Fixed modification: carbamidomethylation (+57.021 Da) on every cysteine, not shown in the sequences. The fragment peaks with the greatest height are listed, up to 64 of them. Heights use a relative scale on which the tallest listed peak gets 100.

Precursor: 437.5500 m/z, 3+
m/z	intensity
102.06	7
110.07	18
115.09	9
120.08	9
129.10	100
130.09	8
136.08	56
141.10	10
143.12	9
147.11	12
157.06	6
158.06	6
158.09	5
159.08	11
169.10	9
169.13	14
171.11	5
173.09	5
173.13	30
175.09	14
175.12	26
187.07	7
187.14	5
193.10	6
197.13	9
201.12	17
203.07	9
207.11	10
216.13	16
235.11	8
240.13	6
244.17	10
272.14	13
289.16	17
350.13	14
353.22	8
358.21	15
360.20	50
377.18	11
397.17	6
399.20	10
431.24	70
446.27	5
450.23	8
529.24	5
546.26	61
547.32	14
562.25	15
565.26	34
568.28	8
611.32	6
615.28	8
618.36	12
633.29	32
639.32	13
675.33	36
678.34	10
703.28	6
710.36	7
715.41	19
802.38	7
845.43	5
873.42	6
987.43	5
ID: SKYADLSDAANR
P(correct): 0.99
Not ruled out: none
Precursor error: +1.5 ppm; Explained intensity: 51%; Taxon: Homo sapiens; Measured neutral mass: 1309.628 Da; Order not fixed by the main ion series: S1-K2, Y3-A4
Marked peaks: 431.24 y4+ | 546.26 y5+ | 136.08 imm(Y) | 360.20 y3+ | 565.26 b5+ | 633.29 y6+ | 173.13 LS-CO internal | 175.12 y1+ | 201.12 LS internal | 289.16 y2+ | 216.13 b2+ | 350.13 YAD internal | 272.14 y2-NH3+ | 159.08 AD-CO internal | 678.34 b6+ | 207.11 YA-CO internal | 203.07 SD internal | 615.28 y6-H2O+ | 450.23 b4+ | 235.11 YA internal | 187.07 AD internal | 529.24 y5-NH3+ | 158.09 y1-NH3+

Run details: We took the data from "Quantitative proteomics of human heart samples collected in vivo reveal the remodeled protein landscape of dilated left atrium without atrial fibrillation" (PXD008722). Sample from Homo sapiens. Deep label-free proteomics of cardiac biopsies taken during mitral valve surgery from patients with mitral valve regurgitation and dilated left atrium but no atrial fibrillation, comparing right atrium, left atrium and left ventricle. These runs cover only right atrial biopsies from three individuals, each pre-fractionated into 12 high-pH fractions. Sample details: material: right atrium biopsy; clinical group: mitral valve regurgitation; fraction: 7. Protease used: trypsin. The instrument in this experiment was Q Exactive; ions were fragmented by HCD.